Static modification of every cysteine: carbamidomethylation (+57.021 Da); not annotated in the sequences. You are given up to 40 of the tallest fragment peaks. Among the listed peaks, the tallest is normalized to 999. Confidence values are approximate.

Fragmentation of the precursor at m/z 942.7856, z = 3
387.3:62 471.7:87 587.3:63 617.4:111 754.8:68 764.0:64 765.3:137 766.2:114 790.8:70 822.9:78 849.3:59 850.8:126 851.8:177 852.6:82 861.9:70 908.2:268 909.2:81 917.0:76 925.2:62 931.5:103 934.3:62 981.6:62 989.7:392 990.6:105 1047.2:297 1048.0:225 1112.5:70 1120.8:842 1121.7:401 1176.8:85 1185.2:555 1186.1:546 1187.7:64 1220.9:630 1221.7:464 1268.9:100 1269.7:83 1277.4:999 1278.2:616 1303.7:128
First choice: CILAEFDYNGNPLETFPIDQGKER (prob. 99%)
Mods: only the fixed ones | Formula: C125H188N32O41S | Calculated monoisotopic mass: 2825.3330 Da | Mass error: +0.7 ppm | Matched intensity: 56%
Matched peaks: 387.3 [b(3)+] | 471.7 [y(8)++] | 587.3 [b(5)+] | 617.4 [y(5)+] | 765.3 [y(13)++] | 822.9 [y(14)++] | 849.3 [b(7)+] | 850.8 [y(15)++] | 851.8 [y(22)+++] | 908.2 [y(16)++] | 989.7 [y(17)++] | 1047.2 [y(18)++] | 1120.8 [y(19)++] | 1185.2 [y(20)++] | 1220.9 [y(21)++] | 1277.4 [y(22)++]

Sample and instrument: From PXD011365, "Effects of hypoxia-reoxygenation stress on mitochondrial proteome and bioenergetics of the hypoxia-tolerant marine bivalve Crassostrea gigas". Organism: Magallana gigas. Sample details: material: gill mitochondria; extract: phosphoprotein-enriched mitochondrial proteins. For digestion, trypsin was used. Fragment masses are of low resolution, good to about 0.5 m/z.